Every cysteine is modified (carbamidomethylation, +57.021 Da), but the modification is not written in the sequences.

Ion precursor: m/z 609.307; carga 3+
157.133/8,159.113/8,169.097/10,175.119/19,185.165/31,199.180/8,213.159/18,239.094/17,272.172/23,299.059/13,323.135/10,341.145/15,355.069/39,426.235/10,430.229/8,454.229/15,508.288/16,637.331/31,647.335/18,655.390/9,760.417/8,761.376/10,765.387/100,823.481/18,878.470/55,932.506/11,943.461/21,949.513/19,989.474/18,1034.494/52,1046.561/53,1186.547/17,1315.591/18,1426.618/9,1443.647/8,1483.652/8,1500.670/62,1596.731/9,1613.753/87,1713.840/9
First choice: not identified

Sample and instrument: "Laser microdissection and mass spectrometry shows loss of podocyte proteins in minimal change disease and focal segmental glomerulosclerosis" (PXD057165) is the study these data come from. The biological material was derived from Homo sapiens. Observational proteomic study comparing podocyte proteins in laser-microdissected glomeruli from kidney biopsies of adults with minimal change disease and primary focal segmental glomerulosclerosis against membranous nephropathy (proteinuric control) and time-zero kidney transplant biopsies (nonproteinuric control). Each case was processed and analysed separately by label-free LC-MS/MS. The sample: material: kidney glomeruli (laser-microdissected, FFPE biopsy); clinical group: membranous nephropathy. Proteolytic enzyme: trypsin. Analysis was carried out on Q Exactive.